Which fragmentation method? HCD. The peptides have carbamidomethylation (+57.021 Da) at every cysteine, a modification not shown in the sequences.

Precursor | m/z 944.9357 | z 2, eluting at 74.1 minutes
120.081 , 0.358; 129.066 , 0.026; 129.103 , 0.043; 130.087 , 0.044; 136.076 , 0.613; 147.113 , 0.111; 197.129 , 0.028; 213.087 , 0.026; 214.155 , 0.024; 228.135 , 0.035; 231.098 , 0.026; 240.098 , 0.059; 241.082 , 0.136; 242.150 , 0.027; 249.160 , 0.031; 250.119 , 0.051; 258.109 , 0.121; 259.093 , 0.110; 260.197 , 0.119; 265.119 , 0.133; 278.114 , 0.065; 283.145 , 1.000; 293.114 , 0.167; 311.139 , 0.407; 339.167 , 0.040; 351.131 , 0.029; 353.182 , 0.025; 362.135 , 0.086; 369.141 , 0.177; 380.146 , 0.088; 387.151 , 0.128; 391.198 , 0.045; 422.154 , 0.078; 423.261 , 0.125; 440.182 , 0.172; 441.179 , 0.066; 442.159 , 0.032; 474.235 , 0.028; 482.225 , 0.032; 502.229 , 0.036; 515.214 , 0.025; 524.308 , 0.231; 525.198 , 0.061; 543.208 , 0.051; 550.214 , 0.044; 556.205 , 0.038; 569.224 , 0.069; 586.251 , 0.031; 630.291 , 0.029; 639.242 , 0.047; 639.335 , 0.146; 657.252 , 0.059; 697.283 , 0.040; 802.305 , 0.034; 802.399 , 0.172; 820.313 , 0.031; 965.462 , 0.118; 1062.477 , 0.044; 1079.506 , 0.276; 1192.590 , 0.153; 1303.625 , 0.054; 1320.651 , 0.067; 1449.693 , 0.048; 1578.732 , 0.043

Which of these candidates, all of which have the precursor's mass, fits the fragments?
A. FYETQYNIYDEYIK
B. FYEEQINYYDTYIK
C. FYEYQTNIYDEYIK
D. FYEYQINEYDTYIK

Final answer: B, FYEEQINYYDTYIK.

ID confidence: near certain, 99%
Peak annotations: 147.11 y1; 260.20 y2; 423.26 y3; 524.31 y4; 639.34 y5; 802.40 y6; 965.46 y7; 1079.51 y8; 1192.59 y9; 1320.65 y10; 1449.69 y11; 1578.73 y12; 311.14 b2; 440.18 b3; 569.22 b4; 697.28 b5; 129.10 y1-H2O; 130.09 y1-NH3; 1062.48 y8-NH3; 1303.63 y10-NH3; 283.15 a2; 214.16 internal QI-CO; 228.14 internal IN; 231.10 internal EE-CO; 240.10 internal EQ-H2O; 241.08 internal EE-H2O; 242.15 internal QI; 250.12 internal NY-CO; 258.11 internal EQ; 259.09 internal EE; 265.12 internal TY; 278.11 internal NY; 293.11 internal YE; 362.14 internal YDT-H2O; 369.14 internal EEQ-H2O; 380.15 internal YDT; 387.15 internal EEQ; 391.20 internal INY; 422.15 internal YEE; 441.18 internal NYY; 442.16 internal YYD; 543.21 internal YYDT; 550.21 internal YEEQ; 556.21 internal NYYD; 120.08 imm. F; 136.08 imm. Y